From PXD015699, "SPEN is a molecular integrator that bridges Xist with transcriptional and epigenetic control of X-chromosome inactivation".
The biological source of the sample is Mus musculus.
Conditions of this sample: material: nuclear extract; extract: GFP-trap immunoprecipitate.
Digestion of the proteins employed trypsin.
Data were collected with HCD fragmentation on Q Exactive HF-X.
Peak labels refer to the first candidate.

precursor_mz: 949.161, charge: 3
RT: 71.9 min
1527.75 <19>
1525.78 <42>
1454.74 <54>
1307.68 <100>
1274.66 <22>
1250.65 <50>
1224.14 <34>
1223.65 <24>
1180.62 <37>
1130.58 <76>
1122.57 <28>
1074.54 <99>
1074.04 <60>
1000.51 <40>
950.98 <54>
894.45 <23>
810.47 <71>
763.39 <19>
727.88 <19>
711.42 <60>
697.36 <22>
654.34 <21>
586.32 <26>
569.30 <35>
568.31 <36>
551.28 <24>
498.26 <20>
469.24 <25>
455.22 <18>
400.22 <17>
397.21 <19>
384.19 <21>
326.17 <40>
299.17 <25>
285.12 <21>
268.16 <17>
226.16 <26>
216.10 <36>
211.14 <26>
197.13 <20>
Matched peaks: internal NT = 216.10, b(3) = 299.17, internal PEV = 326.17, b(4) = 400.22, b(5)-H2O = 469.24, b(6)-H2O = 568.31, b(6)-NH3 = 569.30, b(6) = 586.32, y(11)++ = 654.34, y(12)++ = 727.88, y(13)++ = 763.39, y(6) = 810.47, y(16)++ = 950.98, y(17)++ = 1000.51, y(18)++ = 1074.04, y(18)++ M+1 = 1074.54, y(19)++ = 1130.58, y(10) = 1250.65, y(11) = 1307.68, y(12) = 1454.74, y(13) = 1525.78
Sequence: IANTSVIFVNNFAFGPEVDHQLKER
Estimated confidence: 0.90
Modified residues: none; Chemical formula: C129H197N35O38; Intensity explained: 66%; Backbone bonds with an ion: 11 of 24; Residues the ladder does not order: I1-N3, S5-V6, N10-F12, P16-D19, H20-R25